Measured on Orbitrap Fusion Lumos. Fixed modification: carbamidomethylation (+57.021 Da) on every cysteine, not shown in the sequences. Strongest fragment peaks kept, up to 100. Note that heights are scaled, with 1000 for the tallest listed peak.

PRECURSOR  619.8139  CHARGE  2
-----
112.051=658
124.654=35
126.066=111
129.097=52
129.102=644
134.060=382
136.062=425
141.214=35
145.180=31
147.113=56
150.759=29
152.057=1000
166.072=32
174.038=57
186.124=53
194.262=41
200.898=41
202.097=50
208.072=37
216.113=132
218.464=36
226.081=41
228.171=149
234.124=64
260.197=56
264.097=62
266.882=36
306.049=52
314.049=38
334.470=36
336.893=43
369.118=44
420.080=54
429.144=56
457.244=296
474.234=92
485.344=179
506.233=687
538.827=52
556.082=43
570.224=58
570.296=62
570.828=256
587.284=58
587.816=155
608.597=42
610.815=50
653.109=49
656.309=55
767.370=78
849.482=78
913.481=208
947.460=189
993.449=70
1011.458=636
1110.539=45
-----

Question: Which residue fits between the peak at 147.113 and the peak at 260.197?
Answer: The peaks are 113.084 apart, matching leucine or isoleucine (L/I) with residue mass 113.084.

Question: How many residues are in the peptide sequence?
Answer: 10 residues in total.

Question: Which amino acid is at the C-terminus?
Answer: Lysine (K)

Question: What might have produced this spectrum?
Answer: KVPM[+15.9949]DS[+79.9663]PKLK
Confidence: very strong, 99%

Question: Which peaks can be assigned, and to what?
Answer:
ion	m/z
y1-H2O+	129.10
y1+	147.11
b2+	228.17
y2+	260.20
y8-H3PO4++	457.24
y8-CH4SO++	474.23
y4+	485.34
y8++	506.23
precursor-H3PO4++	570.83
b5+	587.28
precursor-CH4SO++	587.82
precursor-H2O++	610.82
b6-H3PO4+	656.31
y6+	767.37
y8-H3PO4+	913.48
y8-CH4SO+	947.46
y8-H2O+	993.45
y8+	1011.46

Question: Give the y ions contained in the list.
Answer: y1, y2, y4, y6 and y8.